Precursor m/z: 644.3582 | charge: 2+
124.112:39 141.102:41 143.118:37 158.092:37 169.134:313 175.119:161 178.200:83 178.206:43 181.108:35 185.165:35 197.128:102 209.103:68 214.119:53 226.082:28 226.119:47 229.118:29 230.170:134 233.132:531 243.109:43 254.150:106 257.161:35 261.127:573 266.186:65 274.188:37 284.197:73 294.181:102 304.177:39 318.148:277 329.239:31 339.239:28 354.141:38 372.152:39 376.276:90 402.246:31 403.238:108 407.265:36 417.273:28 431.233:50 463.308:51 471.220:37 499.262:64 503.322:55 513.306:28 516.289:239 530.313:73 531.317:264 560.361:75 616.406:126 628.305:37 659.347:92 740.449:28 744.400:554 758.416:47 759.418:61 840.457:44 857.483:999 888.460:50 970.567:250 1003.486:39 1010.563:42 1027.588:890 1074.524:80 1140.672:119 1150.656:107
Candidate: M(ox)LGILVENQVR (99%)
Mass error: +0.1 ppm; Backbone bonds with an ion: 9 of 10; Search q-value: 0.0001; Observed mass: 1286.702 Da
Labelled peaks: y7 at 857.483; y9 at 1027.588; b2 at 261.127; y6 at 744.400; a2 at 233.132; b3 at 318.148; y8 at 970.567; y4 at 516.289; y1 at 175.119; y10 at 1140.672; a4 at 403.238; b3-CH4SO at 254.150; b2-CH4SO at 197.128; int LGI at 284.197; y4-NH3 at 499.262; b4 at 431.233; y7-NH3 at 840.457; int NQ at 243.109; y9-NH3 at 1010.563; int ENQ at 372.152; int ENQ-H2O at 354.141; y2 at 274.188; y5-NH3 at 628.305; int VENQ at 471.220; y1-NH3 at 158.092; y2-NH3 at 257.161; y3 at 402.246; int VE at 229.118

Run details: The sample originates from Mus musculus. The sample: run type: fraction series; material: liver; genotype: Hlcs floxed; time: 24 h fasted; tmt mix: eGFP-injected control and iCre-injected Hlcs liver knockout; fraction: 10. Protease for the digest: trypsin. Fragmentation: HCD; instrument: Orbitrap Fusion Lumos.